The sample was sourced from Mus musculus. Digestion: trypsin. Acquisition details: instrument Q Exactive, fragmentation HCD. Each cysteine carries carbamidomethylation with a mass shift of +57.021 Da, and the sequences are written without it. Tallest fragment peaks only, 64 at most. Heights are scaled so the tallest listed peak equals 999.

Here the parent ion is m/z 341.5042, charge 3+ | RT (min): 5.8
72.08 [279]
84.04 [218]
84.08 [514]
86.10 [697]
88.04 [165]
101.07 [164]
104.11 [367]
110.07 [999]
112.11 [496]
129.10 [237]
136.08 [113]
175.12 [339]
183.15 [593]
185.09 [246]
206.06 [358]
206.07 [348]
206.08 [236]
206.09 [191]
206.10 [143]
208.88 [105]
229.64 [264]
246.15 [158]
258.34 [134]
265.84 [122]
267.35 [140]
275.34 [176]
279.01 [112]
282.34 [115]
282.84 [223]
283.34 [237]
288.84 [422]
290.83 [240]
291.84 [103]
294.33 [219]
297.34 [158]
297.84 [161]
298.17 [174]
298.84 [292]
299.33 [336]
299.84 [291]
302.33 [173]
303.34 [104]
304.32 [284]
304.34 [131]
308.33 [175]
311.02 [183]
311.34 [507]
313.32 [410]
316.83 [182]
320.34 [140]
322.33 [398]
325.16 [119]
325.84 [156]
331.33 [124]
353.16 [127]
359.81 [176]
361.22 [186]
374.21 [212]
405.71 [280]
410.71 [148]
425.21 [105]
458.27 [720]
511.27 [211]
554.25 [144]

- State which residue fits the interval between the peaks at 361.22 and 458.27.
  Gap of 97.05 observed, consistent with residue mass 97.05 for proline (P).

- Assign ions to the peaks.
  175.12: y1 +R; 361.22: y3 +SV; 458.27: y4 +P; 229.64: y4 2+; 298.17: y5 2+ +H; 405.71: y8 2+ +SGA; 88.04: a1; 185.09: a2; 353.16: internal SGAH; 72.08: immonium V; 110.07: immonium H

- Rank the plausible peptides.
  DPSGAHPSVR
Estimated probability: 0.98